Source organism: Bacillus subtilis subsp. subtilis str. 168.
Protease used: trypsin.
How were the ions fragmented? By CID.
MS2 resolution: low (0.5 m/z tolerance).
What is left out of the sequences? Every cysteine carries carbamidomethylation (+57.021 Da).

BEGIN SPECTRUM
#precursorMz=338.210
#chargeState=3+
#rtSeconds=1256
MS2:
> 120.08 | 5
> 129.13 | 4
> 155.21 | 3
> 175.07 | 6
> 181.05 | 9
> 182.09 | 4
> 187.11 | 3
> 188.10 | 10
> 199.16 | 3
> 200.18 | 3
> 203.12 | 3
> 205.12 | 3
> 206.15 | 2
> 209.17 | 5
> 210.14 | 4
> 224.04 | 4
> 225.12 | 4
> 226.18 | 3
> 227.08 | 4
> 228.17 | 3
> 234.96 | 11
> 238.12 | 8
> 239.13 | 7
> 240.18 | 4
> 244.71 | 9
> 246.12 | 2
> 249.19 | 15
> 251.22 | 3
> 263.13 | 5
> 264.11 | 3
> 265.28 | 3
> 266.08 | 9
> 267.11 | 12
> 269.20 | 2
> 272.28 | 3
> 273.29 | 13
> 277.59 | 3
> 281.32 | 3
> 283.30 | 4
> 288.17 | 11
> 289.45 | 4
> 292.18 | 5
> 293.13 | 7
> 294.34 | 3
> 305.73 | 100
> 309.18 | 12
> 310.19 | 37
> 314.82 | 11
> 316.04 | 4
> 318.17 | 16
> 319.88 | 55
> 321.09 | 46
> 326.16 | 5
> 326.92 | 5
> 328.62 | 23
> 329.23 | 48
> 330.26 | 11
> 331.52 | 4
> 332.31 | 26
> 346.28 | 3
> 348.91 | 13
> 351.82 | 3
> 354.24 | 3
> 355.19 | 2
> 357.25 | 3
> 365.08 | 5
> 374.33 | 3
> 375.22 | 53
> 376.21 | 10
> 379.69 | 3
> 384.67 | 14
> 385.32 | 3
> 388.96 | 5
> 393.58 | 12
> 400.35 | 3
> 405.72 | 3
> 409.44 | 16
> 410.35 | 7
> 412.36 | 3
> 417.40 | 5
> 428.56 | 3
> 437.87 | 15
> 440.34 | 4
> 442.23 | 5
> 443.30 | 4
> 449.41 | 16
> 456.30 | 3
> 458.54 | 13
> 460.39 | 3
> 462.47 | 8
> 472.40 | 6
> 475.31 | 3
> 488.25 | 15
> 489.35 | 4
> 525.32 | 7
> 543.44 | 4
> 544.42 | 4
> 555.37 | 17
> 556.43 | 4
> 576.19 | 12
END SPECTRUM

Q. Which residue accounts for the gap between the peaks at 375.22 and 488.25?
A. The spacing comes out at 113.03. That corresponds to leucine or isoleucine (L/I), residue mass 113.08.

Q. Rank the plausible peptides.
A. PEKGLLSIR
Confidence: 99%
Competing matches: none

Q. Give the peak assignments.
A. y1 = 175.07, y3 2+ = 188.10, b2 = 227.08, y4 2+ = 244.71, y2 = 288.17, b6 2+ = 319.88, parent-H2O 3+ = 332.31, y3 = 375.22, y3 iso1 = 376.21, y8 2+ = 458.54, y4 = 488.25, y4 iso1 = 489.35, b5 = 525.32

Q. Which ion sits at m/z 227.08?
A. m/z 227.08 corresponds to b2, i.e. the first 2 residues (PE), charge 1+.

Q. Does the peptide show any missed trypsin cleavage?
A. The number of missed sites is 1: after K3.